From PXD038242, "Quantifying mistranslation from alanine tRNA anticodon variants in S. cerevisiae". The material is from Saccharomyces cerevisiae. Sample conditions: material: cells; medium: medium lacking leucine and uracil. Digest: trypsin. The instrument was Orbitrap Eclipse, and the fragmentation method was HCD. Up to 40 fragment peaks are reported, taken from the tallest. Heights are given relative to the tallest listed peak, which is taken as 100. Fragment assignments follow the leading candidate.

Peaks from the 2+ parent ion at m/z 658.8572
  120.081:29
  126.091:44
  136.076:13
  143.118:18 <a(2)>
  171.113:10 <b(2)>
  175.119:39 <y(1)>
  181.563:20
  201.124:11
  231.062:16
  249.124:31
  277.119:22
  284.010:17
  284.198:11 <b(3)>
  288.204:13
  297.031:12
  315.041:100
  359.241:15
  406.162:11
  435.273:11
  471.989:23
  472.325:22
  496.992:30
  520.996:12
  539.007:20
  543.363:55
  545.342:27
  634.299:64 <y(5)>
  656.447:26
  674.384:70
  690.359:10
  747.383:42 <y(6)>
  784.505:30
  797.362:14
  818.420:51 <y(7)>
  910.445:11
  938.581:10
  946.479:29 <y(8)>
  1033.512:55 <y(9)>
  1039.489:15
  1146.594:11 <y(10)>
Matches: {"GLLSQAIGC[Carbamidomethyl]IER": "99%"}
Chemical formula: C55H97N17O18S | Monoisotopic mass: 1315.6918 Da | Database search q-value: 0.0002 | Source protein: Nucleoporin NUP85 (NUP85, P46673) | Position in protein: 256-267 | Protein's organism: Saccharomyces cerevisiae